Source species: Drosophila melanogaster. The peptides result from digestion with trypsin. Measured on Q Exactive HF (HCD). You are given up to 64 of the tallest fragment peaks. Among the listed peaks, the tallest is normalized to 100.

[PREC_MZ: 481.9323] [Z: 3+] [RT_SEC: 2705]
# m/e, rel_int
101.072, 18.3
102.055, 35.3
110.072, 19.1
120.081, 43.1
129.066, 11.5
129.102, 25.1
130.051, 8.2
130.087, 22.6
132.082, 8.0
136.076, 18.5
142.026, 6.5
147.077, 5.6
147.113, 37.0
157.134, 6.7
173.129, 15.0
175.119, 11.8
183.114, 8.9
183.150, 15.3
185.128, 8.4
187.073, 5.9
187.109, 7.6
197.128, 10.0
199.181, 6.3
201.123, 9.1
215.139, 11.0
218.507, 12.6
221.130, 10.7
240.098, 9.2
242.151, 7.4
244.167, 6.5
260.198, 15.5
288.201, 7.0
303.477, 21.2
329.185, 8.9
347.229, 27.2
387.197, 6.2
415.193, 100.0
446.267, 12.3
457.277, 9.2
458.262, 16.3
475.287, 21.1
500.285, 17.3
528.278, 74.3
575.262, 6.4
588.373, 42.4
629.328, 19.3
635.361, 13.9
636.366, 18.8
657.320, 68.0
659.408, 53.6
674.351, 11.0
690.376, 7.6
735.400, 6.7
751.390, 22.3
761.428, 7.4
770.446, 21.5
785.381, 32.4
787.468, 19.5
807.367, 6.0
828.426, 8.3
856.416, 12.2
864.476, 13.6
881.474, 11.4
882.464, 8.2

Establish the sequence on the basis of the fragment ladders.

Precursor neutral mass is 1442.775 Da (m/z 481.9323, charge state 3+).

The y ions, taken from the C-terminus, build up from water plus a proton (19.018):
y1 147.113: +128.095 = K
y2 260.198: +113.085 = L/I
y3 347.229: +87.031 = S
y4 475.287: +128.058 = Q
y5 588.373: +113.086 = L/I
y6 659.408: +71.035 = A
y7 787.468: +128.060 = Q
What remains between the final y ion and the whole peptide (MH+)? 656.31 = an open gap

b series, N-terminal residue first, counted from a proton (1.007):
b ion 415.193: +414.186 = an open gap
b ion 528.278: +113.085 = L/I
b ion 657.320: +129.042 = E
b ion 785.381: +128.061 = Q
b ion 856.416: +71.035 = A

That gives <gap 414.186>LEQALQSLK; these steps do not settle the rest. Leu and Ile weigh the same, so both are written L.

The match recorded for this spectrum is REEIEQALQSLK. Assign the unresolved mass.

REE weighs 414.186, for the gap of 414.186.
Calculated mass 1442.773 Da; observed 1442.775 Da.

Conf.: 99%
Ion assignments:
| m/z | ion |
|---|---|
| 101.072 | immonium Q |
| 102.055 | immonium E |
| 129.102 | y1-H2O |
| 130.087 | y1-NH3 |
| 147.113 | y1 |
| 157.134 | internal AL-CO |
| 173.129 | internal SL-CO |
| 183.114 | internal SL-H2O |
| 185.128 | internal AL |
| 201.123 | internal SL |
| 242.151 | internal LQ |
| 260.198 | y2 |
| 329.185 | internal LQS |
| 347.229 | y3 |
| 387.197 | a3 |
| 415.193 | b3 |
| 457.277 | y4-H2O |
| 458.262 | y4-NH3 |
| 475.287 | y4 |
| 500.285 | a4 |
| 528.278 | b4 |
| 588.373 | y5 |
| 629.328 | a5 |
| 657.320 | b5 |
| 659.408 | y6 |
| 770.446 | y7-NH3 |
| 785.381 | b6 |
| 787.468 | y7 |
| 828.426 | a7 |
| 856.416 | b7 |